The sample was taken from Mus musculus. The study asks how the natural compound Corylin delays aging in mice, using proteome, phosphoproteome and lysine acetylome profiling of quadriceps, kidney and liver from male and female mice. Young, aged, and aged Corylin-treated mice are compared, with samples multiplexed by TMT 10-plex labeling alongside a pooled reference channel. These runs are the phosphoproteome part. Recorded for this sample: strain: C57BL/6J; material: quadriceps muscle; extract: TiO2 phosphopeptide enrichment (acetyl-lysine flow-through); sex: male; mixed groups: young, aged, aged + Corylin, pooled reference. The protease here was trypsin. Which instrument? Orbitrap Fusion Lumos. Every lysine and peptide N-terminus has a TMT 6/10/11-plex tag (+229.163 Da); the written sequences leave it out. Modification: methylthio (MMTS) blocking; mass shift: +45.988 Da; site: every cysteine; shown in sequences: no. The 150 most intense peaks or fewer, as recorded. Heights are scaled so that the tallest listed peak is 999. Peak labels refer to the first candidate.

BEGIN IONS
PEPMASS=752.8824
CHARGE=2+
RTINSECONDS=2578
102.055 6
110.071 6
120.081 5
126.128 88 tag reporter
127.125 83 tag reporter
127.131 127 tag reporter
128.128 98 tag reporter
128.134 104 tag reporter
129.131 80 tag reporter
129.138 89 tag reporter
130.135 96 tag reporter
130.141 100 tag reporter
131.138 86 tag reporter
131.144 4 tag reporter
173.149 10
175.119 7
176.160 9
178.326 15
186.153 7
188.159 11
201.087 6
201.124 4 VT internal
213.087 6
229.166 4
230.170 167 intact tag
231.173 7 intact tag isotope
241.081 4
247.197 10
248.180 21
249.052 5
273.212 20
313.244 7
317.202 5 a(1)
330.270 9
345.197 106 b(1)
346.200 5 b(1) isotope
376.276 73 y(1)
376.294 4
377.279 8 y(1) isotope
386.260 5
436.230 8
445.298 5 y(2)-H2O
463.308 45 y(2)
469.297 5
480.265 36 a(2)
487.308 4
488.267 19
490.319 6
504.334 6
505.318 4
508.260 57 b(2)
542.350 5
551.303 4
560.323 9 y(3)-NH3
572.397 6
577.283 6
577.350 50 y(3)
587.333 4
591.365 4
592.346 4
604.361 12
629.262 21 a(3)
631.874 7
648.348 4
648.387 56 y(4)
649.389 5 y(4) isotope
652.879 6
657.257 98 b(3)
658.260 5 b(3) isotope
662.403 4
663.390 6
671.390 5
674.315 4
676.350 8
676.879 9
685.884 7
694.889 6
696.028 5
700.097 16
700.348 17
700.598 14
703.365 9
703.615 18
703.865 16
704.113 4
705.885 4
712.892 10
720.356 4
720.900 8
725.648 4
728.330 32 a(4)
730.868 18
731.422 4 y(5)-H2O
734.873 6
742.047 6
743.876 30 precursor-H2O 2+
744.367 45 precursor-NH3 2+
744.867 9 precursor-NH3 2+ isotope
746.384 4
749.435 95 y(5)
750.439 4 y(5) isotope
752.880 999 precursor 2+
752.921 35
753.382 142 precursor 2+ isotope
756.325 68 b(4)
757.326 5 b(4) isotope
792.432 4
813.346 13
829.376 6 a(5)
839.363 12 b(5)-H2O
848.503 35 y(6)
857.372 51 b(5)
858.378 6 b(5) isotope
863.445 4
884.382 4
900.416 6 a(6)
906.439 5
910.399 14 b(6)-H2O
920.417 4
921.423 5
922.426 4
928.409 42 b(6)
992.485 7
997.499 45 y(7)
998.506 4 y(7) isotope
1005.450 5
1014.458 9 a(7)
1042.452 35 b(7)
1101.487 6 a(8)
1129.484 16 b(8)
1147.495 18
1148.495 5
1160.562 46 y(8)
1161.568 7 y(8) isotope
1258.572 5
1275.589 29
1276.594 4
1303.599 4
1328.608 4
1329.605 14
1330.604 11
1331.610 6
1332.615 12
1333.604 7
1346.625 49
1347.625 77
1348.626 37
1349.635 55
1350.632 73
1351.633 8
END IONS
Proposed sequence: DYCVTANSK, probability 99%
Modifications: only the fixed ones; Chemical formula: C58[13C]8H107N13[15N]2O20S2; Precursor error: +2.3 ppm; Bonds covered: 8 of 8; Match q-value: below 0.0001; Source protein: L-lactate dehydrogenase A chain (Ldha, P06151); Precursor neutral mass: 1503.750 Da